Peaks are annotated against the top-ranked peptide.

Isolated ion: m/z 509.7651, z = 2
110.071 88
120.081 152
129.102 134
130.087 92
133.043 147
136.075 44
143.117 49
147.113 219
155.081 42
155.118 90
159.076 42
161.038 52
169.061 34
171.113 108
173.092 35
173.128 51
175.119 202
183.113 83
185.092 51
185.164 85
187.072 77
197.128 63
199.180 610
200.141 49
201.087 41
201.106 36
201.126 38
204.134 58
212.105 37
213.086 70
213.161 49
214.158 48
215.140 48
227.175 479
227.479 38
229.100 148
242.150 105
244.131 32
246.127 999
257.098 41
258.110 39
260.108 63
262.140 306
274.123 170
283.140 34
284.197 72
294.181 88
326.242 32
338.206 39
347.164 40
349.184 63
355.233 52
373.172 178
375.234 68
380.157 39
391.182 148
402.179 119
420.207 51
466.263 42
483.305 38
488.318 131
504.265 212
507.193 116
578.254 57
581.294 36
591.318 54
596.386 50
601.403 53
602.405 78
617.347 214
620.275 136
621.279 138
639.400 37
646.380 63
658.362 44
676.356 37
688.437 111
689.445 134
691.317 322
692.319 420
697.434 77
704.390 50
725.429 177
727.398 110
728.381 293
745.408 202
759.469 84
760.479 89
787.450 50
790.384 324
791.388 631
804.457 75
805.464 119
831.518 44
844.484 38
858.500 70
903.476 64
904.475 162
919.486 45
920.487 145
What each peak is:
ion	m/z
y(1)-H2O	129.102
y(1)-NH3	130.087
a(1)	133.043
y(1)	147.113
y(2)-H2O	244.131
a(2)	246.127
y(2)	262.140
b(2)	274.123
internal LQL	355.233
y(3)-H2O	373.172
y(3)	391.182
b(3)	402.179
y(4)	504.265
y(5)	617.347
y(6)-H2O	727.398
y(6)-NH3	728.381
y(6)	745.408
y(7)	858.500
Proposed sequence: C[+57.0215]LQLLEDK
Confidence: secure
Molecular formula: C43H75N11O15S | Calculated monoisotopic mass: 1017.5165 Da | Mass error: -0.8 ppm | Bond coverage: 7 of 7 | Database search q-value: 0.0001 | Measured neutral mass: 1017.516 Da | Residues whose order the peaks leave open: none

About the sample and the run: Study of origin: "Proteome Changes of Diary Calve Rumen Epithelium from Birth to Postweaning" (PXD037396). The biological source of the sample is Bos taurus. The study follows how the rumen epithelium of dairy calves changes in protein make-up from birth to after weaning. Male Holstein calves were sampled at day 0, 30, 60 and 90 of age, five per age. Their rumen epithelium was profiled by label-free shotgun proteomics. Sample details: strain: Holstein; material: rumen epithelium. Enzyme used for proteolysis: trypsin. Spectra were recorded on Q Exactive HF using HCD fragmentation.